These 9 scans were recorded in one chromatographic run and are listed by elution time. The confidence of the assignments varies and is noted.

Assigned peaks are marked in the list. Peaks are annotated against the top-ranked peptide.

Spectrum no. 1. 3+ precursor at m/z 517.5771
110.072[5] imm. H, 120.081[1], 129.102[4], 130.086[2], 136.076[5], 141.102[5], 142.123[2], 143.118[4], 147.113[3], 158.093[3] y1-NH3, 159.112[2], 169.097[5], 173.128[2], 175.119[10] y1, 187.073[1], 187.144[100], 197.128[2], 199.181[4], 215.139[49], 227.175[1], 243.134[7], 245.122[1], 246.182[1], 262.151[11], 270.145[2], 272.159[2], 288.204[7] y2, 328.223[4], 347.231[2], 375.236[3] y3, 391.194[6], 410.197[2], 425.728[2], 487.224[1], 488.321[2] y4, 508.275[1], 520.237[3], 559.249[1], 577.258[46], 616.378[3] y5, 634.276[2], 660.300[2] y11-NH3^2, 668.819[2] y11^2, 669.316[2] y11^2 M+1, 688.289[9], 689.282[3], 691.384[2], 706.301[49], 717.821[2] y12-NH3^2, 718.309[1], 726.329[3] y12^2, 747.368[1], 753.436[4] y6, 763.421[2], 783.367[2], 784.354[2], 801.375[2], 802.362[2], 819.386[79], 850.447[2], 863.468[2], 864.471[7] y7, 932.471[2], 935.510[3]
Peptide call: VDNDENE[Dehydrated]HQLSLR (prob. 0.15); else VDND[Dehydrated]ENEHQLSLR (prob. 0.15)
Observed mass: 1549.709 Da

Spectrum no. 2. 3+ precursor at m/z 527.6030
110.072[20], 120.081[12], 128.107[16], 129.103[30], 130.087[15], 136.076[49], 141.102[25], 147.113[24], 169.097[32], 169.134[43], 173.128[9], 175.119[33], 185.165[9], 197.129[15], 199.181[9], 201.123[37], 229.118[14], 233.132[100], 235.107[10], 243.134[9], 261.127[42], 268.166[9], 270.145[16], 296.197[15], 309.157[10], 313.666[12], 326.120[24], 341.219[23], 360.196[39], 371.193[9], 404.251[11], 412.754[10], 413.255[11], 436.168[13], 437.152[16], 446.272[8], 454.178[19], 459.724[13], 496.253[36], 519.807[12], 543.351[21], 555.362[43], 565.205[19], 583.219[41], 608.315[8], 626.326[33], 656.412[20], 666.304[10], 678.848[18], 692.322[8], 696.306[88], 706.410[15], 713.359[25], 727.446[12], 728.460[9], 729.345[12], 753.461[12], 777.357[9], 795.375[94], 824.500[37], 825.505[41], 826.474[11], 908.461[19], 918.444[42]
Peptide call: no reliable match
Observed mass: 1579.787 Da

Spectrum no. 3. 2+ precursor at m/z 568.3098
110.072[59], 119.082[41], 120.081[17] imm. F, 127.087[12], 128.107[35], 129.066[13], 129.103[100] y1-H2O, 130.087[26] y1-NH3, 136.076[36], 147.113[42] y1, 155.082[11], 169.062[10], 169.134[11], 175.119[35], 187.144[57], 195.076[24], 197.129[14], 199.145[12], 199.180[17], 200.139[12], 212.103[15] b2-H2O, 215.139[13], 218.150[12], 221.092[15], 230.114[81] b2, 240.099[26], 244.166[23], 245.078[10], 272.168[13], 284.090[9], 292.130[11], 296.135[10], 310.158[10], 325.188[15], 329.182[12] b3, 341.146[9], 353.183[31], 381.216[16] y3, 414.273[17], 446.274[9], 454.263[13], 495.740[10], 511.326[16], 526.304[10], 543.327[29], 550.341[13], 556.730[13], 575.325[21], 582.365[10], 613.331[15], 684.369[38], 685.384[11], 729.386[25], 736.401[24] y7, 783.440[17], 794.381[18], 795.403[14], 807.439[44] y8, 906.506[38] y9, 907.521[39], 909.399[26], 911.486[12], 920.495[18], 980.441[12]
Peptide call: TQVAGGQLSFK (prob. 0.85)
Formula: C50H82N14O16 | Error: +1.5 ppm | Observed mass: 1134.605 Da

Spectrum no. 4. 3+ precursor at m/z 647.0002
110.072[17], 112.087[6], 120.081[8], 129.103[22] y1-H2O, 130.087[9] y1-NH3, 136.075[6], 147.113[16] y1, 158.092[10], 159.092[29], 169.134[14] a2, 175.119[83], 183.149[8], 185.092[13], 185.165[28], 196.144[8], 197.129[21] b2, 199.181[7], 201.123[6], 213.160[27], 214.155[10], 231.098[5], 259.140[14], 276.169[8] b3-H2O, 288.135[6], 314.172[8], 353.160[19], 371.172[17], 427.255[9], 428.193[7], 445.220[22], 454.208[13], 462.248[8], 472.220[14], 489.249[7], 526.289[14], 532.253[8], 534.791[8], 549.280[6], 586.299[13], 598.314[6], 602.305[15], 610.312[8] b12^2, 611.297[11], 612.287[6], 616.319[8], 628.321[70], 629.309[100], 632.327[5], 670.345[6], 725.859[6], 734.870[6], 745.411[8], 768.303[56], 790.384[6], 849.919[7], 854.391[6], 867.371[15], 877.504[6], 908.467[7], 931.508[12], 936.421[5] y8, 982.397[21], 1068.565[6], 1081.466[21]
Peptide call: VPPIKPNAGEESVMN[Deamidated]LDK (prob. 0.35); else VPPIKPN[Deamidated]AGEESVMNLDK (prob. 0.10)
Observed mass: 1937.979 Da

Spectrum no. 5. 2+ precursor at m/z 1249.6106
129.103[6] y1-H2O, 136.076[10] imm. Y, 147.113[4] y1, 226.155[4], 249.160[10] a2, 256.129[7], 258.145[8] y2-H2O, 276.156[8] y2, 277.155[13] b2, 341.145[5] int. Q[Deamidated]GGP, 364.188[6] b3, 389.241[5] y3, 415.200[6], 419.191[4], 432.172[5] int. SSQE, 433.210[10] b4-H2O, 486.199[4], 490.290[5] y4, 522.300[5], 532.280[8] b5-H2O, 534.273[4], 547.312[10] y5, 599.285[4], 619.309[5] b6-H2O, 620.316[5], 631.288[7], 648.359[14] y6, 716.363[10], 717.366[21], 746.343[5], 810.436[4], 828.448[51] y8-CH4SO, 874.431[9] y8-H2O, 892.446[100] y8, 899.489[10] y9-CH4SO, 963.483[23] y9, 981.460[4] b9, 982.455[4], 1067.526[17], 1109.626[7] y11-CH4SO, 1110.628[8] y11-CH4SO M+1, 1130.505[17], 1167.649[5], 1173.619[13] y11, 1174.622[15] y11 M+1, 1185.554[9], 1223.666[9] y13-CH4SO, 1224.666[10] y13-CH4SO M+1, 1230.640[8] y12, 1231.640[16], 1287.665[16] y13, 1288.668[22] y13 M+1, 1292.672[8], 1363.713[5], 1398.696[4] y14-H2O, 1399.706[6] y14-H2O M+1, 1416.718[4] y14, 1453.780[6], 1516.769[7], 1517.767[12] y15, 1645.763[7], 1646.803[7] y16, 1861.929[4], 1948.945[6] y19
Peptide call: YLSSVSSQETQ[Deamidated]GGPLAPM[Oxidation]TGTIEK (prob. 0.80); else YLSSVSSQETQGGPLAPM[Oxidation]TGTIEK selected as M+1 (prob. 0.15)
Observed mass: 2497.207 Da

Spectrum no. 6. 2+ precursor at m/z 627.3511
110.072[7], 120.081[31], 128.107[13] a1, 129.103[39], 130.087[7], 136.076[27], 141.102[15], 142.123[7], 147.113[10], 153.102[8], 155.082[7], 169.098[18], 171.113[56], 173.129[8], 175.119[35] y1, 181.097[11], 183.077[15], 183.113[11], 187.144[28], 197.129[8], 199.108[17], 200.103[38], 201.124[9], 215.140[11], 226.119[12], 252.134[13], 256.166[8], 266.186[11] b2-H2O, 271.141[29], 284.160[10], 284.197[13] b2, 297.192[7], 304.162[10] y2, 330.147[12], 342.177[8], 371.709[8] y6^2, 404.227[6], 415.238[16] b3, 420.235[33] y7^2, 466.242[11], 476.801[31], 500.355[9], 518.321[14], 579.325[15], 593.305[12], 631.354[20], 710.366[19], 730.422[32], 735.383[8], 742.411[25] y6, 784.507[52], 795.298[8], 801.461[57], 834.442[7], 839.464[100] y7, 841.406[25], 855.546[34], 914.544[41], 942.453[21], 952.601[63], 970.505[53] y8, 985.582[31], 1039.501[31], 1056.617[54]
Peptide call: [Acetyl]-LKMPPVLEER (prob. 0.85)
Formula: C56H96N14O16S | Error: +2.2 ppm | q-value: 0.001 | Observed mass: 1252.688 Da

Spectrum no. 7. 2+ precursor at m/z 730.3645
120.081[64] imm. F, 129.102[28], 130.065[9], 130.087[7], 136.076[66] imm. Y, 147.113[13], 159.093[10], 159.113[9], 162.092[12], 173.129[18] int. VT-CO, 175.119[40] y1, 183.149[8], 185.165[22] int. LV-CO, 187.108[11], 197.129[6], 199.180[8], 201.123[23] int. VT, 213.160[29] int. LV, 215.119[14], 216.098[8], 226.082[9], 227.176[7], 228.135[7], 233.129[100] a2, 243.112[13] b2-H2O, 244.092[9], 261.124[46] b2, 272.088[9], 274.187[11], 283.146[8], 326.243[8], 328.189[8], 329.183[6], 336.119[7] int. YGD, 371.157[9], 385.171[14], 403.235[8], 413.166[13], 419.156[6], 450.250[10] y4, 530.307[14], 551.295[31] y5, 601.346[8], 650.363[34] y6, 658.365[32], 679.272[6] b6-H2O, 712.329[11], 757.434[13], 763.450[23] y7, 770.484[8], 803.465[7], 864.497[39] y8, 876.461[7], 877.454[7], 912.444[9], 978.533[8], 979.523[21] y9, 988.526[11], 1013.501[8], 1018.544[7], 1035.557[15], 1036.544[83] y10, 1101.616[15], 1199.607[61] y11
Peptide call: [Acetyl]-AFYGDTLVTGFAR (prob. 0.80)
Observed mass: 1458.714 Da

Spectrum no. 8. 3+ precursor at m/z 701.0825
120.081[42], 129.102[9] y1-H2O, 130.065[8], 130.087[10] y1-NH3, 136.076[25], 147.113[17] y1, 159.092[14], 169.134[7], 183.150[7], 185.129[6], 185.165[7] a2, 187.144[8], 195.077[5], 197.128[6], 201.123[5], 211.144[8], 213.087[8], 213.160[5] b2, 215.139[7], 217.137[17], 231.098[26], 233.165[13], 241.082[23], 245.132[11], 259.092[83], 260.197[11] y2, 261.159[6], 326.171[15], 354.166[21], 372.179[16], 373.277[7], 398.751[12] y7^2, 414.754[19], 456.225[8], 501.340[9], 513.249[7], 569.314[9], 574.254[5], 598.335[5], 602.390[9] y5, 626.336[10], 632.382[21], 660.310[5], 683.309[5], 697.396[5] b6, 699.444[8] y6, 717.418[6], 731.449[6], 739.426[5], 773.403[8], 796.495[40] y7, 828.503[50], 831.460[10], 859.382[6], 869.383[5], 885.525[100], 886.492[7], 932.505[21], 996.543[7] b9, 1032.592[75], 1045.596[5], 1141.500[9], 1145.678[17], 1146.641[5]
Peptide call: LVN[Deamidated]QQLLADPLVPPQLTIK (prob. 0.70); else LVNQ[Deamidated]QLLADPLVPPQLTIK (prob. 0.10); else LVNQQ[Deamidated]LLADPLVPPQLTIK (prob. 0.10)
Observed mass: 2100.226 Da

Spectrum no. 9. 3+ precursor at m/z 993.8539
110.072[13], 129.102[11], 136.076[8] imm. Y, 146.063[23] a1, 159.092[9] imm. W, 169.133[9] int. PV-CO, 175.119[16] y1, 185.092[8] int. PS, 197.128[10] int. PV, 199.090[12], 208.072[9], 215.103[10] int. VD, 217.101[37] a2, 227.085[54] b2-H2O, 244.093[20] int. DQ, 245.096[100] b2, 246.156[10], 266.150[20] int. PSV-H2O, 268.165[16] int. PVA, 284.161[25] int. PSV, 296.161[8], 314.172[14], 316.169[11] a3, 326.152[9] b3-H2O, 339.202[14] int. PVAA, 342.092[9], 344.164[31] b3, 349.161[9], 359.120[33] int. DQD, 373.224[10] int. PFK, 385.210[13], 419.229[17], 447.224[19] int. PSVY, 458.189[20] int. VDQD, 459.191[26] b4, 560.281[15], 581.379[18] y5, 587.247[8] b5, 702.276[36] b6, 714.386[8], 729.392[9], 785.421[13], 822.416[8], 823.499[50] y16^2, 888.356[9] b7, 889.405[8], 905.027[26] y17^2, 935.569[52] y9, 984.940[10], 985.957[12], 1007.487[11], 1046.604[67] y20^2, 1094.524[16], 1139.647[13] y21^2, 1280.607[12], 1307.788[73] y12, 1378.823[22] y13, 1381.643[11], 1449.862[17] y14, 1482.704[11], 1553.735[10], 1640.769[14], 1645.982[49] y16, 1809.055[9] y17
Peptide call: [Acetyl]-MAVDQDWPSVYPVAAPFKPSAVPLPVR (prob. 0.85)
Formula: C140H211N33O37S | Error: +1.2 ppm | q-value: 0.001 | Observed mass: 2978.540 Da

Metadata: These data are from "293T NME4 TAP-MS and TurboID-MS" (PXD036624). The sample analysed here came from Homo sapiens. Experimental condition: strain: HEK293T; material: cells; treatment: bait: NME4. Digestion enzyme: trypsin. Instrument used: Q Exactive HF. Fragmentation used: HCD.